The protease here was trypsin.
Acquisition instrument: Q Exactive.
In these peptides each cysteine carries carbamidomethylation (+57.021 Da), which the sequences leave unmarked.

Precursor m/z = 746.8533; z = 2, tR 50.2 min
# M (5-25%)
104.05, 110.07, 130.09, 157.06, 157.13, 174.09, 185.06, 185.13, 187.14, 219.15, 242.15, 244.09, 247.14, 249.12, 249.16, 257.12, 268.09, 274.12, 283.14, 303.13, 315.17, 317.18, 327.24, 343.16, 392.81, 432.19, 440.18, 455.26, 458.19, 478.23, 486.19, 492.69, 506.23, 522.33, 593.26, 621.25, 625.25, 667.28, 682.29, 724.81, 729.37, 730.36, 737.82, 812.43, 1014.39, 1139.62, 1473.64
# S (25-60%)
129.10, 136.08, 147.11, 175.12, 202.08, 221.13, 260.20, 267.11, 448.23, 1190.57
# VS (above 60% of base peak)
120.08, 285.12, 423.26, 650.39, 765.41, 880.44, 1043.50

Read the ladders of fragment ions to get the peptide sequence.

The precursor at m/z 746.8533, charge 2+, has a neutral mass of 1491.692 Da.

y ladder from the C-terminus, baseline water + proton = 19.018:
y1 147.11: +128.09 = K
y2 260.20: +113.09 = L/I
y3 423.26: +163.06 = Y
y4 522.33: +99.07 = V
y ion 650.39: +128.06 = a gap that could be Q, or A + G
y ion 765.41: +115.02 = tentatively D
y ion 880.44: +115.03 = D
y ion 1043.50: +163.06 = Y
y ion 1190.57: +147.07 = F
Difference between MH+ and the last y ion: 302.13 = a gap that this step does not resolve

b series, read from the N-terminus, beginning at a proton (1.007):
b2 202.08: +201.07 = a gap that could be N + S
b3 303.13: +101.05 = T

What the steps support is (201.07 Da)TFYD(115.02 Da)(128.06 Da)VYLK; they leave the rest open. I and L are not distinguished.

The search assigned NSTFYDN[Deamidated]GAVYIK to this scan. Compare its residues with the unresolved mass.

201.07 Da is NS, whose residues add up to 201.075.
115.02 Da is N[Deamidated], whose residues add up to 115.027.
128.06 Da is GA, whose residues add up to 128.059.
Its calculated mass is 1491.688 Da, and the precursor gives 1491.692.

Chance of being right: 0.99
Fragment annotation:
mz,ion
120.08,imm. F
129.10,y1-18
130.09,y1-17
136.08,imm. Y
147.11,y1
174.09,a2
185.06,b2-17
202.08,b2
221.13,int TF-28
244.09,int N[Deamidated]GA
249.12,int TF
260.20,y2
285.12,b3-18
303.13,b3
343.16,int N[Deamidated]GAV
423.26,y3
432.19,b4-18
522.33,y4
650.39,y6
765.41,y7
880.44,y8
1043.50,y9
1190.57,y10